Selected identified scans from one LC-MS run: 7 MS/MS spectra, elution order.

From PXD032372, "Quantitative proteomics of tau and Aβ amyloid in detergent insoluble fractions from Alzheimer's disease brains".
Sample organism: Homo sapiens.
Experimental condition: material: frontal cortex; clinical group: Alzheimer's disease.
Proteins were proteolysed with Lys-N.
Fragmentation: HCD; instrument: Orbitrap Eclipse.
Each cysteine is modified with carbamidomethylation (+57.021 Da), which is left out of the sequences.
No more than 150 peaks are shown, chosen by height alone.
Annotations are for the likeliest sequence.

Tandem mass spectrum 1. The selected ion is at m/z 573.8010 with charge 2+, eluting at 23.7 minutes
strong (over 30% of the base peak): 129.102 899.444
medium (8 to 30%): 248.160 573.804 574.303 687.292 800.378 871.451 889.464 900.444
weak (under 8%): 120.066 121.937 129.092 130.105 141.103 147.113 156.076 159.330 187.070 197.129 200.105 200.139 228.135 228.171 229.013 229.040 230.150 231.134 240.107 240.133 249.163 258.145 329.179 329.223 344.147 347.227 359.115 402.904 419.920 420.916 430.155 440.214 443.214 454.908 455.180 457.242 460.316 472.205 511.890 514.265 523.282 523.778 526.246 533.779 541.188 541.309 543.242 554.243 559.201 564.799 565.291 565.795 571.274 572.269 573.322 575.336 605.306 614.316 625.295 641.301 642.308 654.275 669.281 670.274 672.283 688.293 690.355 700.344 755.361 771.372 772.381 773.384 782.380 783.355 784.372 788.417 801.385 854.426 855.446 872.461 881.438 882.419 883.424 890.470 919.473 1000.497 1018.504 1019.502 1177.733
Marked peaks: y1 = 120.066, int. VK = 228.171, a2 = 230.150, y2-NH3 = 231.134, b2-H2O = 240.133, y2 = 248.160, y2 iso1 = 249.163, b2 = 258.145, b3 = 329.179, y3-H2O = 329.223, b6²⁺ = 344.147, y3 = 347.227, int. AQDD = 430.155, b4-NH3 = 440.214, int. DDLV = 443.214, b4 = 457.242, y4 = 460.316, int. QDDL = 472.205, b9²⁺ = 514.265, precursor-H2O²⁺ = 564.799, precursor-NH3²⁺ = 565.291, precursor-NH3²⁺ iso1 = 565.795, precursor²⁺ = 573.804, precursor²⁺ iso1 = 574.303, b6-H2O = 669.281, b6-NH3 = 670.274, b6 = 687.292, b6 iso1 = 688.293, y6 = 690.355, a7 = 772.381, a7 iso1 = 773.384, b7-H2O = 782.380, b7-NH3 = 783.355, b7 = 800.378, b7 iso1 = 801.385, y8-H2O = 871.451, y8-H2O iso1 = 872.461, b8-H2O = 881.438, b8-NH3 = 882.419, b8-NH3 iso1 = 883.424, y8 = 889.464, y8 iso1 = 890.470, b8 = 899.444, b8 iso1 = 900.444, y9-H2O = 1000.497, y9 = 1018.504, y9 iso1 = 1019.502
Hits: {"KEAQDDLVKT": "99%"}

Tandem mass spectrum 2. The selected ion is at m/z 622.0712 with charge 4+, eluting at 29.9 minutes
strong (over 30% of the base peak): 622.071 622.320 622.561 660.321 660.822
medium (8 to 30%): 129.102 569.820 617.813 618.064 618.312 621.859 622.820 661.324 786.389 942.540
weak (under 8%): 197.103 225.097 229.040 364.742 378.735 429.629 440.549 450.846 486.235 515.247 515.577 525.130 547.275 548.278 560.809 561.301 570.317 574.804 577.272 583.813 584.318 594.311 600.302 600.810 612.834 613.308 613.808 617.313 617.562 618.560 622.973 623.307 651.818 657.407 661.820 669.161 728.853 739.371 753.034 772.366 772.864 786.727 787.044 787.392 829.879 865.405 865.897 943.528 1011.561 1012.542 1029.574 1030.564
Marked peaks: int. SH-CO = 197.103, int. SH = 225.097, b7²⁺ = 378.735, y11³⁺ = 440.549, y12³⁺ = 486.235, y13³⁺ = 515.247, y13³⁺ iso1 = 515.577, y9²⁺ = 547.275, b11-H2O²⁺ = 574.804, y15³⁺ = 577.272, b11²⁺ = 583.813, b11²⁺ iso1 = 584.318, precursor-H2O⁴⁺ = 617.562, precursor-NH3⁴⁺ = 617.813, precursor-NH3⁴⁺ iso1 = 618.064, precursor-NH3⁴⁺ iso2 = 618.312, precursor-NH3⁴⁺ iso3 = 618.560, precursor⁴⁺ = 622.071, precursor⁴⁺ iso1 = 622.320, y11-NH3²⁺ = 651.818, b6 = 657.407, y11²⁺ = 660.321, y11²⁺ iso1 = 660.822, y11²⁺ iso2 = 661.324, y11²⁺ iso3 = 661.820, y12²⁺ = 728.853, y13²⁺ = 772.366, y13²⁺ iso1 = 772.864, y21³⁺ = 786.389, y21³⁺ iso1 = 786.727, y14²⁺ = 829.879, y15²⁺ = 865.405, b9 = 942.540, b10-H2O = 1011.561, b10-NH3 = 1012.542, b10 = 1029.574
Hits: {"KTSRALVADSHPESERISMRQS": "90%"}

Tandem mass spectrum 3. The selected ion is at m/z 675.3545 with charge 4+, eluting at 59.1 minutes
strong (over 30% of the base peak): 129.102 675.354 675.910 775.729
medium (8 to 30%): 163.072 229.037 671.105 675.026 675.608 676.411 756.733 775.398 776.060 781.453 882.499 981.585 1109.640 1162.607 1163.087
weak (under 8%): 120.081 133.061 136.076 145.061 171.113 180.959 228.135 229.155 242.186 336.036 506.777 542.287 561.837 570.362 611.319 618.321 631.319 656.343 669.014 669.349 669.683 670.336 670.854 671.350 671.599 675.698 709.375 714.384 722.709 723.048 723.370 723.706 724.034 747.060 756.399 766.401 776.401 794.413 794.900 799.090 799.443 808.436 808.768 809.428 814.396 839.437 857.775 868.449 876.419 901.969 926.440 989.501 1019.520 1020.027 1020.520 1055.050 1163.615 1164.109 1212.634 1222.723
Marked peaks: b3-H2O²⁺ = 120.081, b11²⁺ = 506.777, b6 = 542.287, y23⁴⁺ = 611.319, y5 = 618.321, b8 = 656.343, precursor-H2O⁴⁺ = 670.854, precursor-NH3⁴⁺ = 671.105, precursor-NH3⁴⁺ iso1 = 671.350, precursor-NH3⁴⁺ iso2 = 671.599, b23³⁺ = 775.398, b23³⁺ iso1 = 775.729, b23³⁺ iso2 = 776.060, b23³⁺ iso3 = 776.401, y14²⁺ = 794.413, y7 = 876.419, y8 = 989.501, b23²⁺ = 1162.607, y23-H2O²⁺ = 1212.634
Hits: {"KGAAVDGGKLDVGNAEVKLEEENRSL": "90%"}

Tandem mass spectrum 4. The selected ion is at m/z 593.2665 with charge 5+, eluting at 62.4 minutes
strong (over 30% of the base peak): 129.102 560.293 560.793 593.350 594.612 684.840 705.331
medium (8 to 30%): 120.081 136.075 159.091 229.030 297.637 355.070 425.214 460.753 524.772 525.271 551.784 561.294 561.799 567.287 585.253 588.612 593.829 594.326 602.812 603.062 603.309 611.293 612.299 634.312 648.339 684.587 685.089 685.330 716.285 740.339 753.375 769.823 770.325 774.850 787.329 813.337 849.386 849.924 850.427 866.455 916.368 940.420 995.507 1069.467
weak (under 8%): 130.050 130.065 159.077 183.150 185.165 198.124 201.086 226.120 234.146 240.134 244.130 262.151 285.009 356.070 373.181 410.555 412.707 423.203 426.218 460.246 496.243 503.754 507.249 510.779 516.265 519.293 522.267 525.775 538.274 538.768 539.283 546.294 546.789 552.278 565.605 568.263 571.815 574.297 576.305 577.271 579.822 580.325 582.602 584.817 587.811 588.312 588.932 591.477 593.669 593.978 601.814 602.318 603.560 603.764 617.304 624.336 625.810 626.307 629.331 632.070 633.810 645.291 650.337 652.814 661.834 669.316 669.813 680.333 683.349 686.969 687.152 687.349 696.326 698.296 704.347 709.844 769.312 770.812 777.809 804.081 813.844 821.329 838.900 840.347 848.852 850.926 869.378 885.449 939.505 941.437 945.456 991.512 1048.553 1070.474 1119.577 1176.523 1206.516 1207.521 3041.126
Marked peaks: imm Y = 136.075, imm W = 159.091, b2-H2O = 240.134, y2 = 262.151, y4-NH3²⁺ = 297.637, y3 = 425.214, y3 iso1 = 426.218, b7²⁺ = 460.246, b8-NH3²⁺ = 516.265, b8²⁺ = 524.772, b8²⁺ iso1 = 525.271, b8²⁺ iso2 = 525.775, b9-NH3²⁺ = 551.784, b9²⁺ = 560.293, b9²⁺ iso1 = 560.793, b9²⁺ iso2 = 561.294, b9²⁺ iso3 = 561.799, y9²⁺ = 603.764, y4 = 611.293, y4 iso1 = 612.299, b10²⁺ = 633.810, b10²⁺ iso1 = 634.312, y5 = 740.339, y12²⁺ = 769.823, y12²⁺ iso1 = 770.325, y13²⁺ = 813.337, y13²⁺ iso1 = 813.844, y14-NH3²⁺ = 840.347, y14²⁺ = 848.852, y6 = 869.378, y7 = 940.420, b8 = 1048.553, y8 = 1069.467, y8 iso1 = 1070.474, b9 = 1119.577, b20²⁺ = 1176.523, y9 = 1206.516, y9 iso1 = 1207.521
Hits: {"KEIRTQYEAM(+15.99)ASSNMHEAEEWYRS": "95%"}

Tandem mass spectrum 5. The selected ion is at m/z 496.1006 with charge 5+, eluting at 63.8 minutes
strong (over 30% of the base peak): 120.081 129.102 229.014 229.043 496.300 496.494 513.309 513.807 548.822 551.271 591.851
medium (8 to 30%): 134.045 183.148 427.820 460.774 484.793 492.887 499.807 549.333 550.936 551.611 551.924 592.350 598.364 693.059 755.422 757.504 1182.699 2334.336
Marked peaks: y9²⁺ = 484.793, y10²⁺ = 513.309, b10²⁺ = 513.807, y11²⁺ = 548.822, b12²⁺ = 591.851, b12²⁺ iso1 = 592.350, y12²⁺ = 598.364, b12 = 1182.699
Hits: {"KVISSANRAVVGVVAGGGRIDKPIL": "90%"}

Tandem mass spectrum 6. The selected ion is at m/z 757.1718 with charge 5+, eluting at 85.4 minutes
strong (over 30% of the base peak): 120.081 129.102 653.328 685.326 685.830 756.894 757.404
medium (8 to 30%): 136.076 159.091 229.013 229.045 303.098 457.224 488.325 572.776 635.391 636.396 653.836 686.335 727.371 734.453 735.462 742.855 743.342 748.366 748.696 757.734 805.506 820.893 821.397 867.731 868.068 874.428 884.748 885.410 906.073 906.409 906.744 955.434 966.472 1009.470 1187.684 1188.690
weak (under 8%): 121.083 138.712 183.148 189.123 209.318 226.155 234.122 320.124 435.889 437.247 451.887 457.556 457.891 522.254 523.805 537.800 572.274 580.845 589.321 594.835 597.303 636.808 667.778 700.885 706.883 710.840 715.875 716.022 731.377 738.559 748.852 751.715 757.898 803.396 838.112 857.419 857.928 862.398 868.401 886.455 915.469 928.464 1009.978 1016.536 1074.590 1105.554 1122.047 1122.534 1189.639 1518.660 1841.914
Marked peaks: imm F = 120.081, imm F iso1 = 121.083, imm Y = 136.076, int. PK = 226.155, y3 = 437.247, y11³⁺ = 457.224, y11³⁺ iso1 = 457.556, y11³⁺ iso2 = 457.891, b4 = 488.325, y8²⁺ = 522.254, y9²⁺ = 572.776, b5 = 635.391, b5 iso1 = 636.396, y10²⁺ = 636.808, y11²⁺ = 685.326, y11²⁺ iso1 = 685.830, y11²⁺ iso2 = 686.335, y18³⁺ = 716.022, b6 = 734.453, b6 iso1 = 735.462, y12²⁺ = 742.855, y19³⁺ = 748.366, y19³⁺ iso1 = 748.696, b7 = 805.506, y14²⁺ = 820.893, y14²⁺ iso1 = 821.397, y22³⁺ = 867.731, y22³⁺ iso1 = 868.068, y22³⁺ iso2 = 868.401, b15-NH3²⁺ = 874.428, y15²⁺ = 885.410, y23³⁺ = 906.073, y23³⁺ iso1 = 906.409, y23³⁺ iso2 = 906.744, y17²⁺ = 1009.470, y17²⁺ iso1 = 1009.978, y19²⁺ = 1122.047
Hits: {"KFLVFVANFDENDPKTFEGVDPQTTSM(+15.99)RDVYR": "99%"}

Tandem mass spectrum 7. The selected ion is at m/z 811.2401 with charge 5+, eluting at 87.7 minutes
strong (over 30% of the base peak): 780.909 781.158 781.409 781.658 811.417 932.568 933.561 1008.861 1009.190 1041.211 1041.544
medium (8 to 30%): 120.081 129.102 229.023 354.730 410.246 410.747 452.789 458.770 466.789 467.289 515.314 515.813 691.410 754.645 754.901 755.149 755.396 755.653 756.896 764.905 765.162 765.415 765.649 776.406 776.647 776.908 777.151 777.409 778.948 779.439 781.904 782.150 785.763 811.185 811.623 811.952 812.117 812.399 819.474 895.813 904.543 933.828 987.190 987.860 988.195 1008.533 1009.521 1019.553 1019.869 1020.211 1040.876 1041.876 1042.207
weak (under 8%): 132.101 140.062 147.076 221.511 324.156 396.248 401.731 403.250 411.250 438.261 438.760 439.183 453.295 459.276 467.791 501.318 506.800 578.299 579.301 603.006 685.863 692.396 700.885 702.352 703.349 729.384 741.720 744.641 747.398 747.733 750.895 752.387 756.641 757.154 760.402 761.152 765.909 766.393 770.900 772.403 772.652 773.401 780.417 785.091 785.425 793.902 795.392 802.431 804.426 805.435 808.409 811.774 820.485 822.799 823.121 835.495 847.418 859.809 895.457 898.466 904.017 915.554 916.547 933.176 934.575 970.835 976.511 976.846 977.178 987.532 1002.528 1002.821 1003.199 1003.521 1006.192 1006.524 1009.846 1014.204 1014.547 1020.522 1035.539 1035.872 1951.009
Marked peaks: int. PPE = 324.156, b7-NH3²⁺ = 401.731, b7²⁺ = 410.246, b7²⁺ iso1 = 410.747, b7²⁺ iso2 = 411.250, y7²⁺ = 438.261, y7²⁺ iso1 = 438.760, int. PPED = 439.183, b8²⁺ = 466.789, b8²⁺ iso1 = 467.289, b8²⁺ iso2 = 467.791, b9-NH3²⁺ = 506.800, b9²⁺ = 515.314, b9²⁺ iso1 = 515.813, y16³⁺ = 603.006, b12²⁺ = 685.863, y12-NH3²⁺ = 692.396, b13²⁺ = 729.384, y20³⁺ = 747.398, y20³⁺ iso1 = 747.733, y14²⁺ = 778.948, y21³⁺ = 785.091, y21³⁺ iso1 = 785.425, y21³⁺ iso2 = 785.763, b14²⁺ = 793.902, b7 = 819.474, y22³⁺ = 822.799, y15²⁺ = 835.495, b16-NH3²⁺ = 898.466, y16²⁺ = 904.017, b8-NH3 = 915.554, b8 = 932.568, y25³⁺ = 933.176, b27³⁺ = 987.860, b27³⁺ iso1 = 988.195, y27³⁺ = 1008.533, y27³⁺ iso1 = 1008.861, y27³⁺ iso2 = 1009.190, y27³⁺ iso3 = 1009.521, y28³⁺ = 1040.876, y28³⁺ iso1 = 1041.211, y28³⁺ iso2 = 1041.544, y28³⁺ iso3 = 1041.876
Hits: {"KLIQHAQIPPEDSEIITNM(+15.99)AHLGVPIVTDSTLRRRS": "90%"}